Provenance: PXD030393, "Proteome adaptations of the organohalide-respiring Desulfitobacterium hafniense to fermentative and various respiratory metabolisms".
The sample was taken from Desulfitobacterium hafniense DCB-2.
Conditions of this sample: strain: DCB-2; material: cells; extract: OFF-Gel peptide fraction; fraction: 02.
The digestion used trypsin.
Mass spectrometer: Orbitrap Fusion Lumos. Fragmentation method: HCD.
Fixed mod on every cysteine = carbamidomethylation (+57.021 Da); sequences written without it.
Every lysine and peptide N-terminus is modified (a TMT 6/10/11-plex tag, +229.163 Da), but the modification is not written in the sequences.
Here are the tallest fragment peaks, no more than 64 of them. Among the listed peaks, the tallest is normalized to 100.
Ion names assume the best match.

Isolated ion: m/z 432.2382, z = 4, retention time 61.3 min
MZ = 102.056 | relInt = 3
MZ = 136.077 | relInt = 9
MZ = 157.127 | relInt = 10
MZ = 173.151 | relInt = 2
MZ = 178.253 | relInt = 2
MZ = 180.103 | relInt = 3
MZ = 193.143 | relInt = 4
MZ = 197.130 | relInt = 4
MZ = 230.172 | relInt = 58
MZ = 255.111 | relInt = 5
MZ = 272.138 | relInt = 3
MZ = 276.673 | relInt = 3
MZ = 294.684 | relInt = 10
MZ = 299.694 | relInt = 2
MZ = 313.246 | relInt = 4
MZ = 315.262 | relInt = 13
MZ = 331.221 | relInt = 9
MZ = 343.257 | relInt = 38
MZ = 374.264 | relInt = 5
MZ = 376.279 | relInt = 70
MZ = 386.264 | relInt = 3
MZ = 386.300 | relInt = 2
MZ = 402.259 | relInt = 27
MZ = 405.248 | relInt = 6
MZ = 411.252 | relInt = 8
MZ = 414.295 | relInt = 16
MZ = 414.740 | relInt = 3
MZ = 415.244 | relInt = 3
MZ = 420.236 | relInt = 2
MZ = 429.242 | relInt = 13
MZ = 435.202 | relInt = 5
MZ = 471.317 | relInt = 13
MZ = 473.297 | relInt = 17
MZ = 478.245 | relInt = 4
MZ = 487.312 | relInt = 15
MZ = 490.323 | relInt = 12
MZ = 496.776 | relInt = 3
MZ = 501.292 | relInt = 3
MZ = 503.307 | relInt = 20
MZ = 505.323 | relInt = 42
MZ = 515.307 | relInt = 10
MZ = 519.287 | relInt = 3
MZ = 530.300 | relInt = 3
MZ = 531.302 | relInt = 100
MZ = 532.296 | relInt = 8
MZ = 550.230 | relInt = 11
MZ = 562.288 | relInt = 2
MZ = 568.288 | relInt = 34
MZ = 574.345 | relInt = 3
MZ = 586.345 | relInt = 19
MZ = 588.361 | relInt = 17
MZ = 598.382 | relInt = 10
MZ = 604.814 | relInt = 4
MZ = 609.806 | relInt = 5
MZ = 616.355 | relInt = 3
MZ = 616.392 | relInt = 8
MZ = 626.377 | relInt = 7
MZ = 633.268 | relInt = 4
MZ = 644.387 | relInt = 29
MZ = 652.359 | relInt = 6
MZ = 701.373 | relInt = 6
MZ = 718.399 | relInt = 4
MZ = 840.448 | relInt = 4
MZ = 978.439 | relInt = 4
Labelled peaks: 376.279 y1+ +K | 490.323 y2+ +N | 343.257 b1+ +L | 414.295 b2+ +A | 471.317 b3+ +G | 586.345 b4+ +D | 701.373 b5+ +D | 429.242 b6++ +R | 568.288 b8++ +YD | 473.297 y2-NH3+ | 574.345 y3-NH3+ | 562.288 y7-NH3++ | 840.448 b6-NH3+ | 420.236 b6-H2O++ | 609.806 b9-H2O++ | 315.262 a1+ | 386.300 a2+ | 435.202 DRY internal | 550.230 DDRY internal | 136.077 Imm-Y | 230.172 whole tag
Peptide call: LAGDDRYDTNK, 0.99
Theoretical neutral mass: 1724.9099 Da
Backbone bonds with an ion: 9 of 10
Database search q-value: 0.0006
Measured neutral mass: 1724.924 Da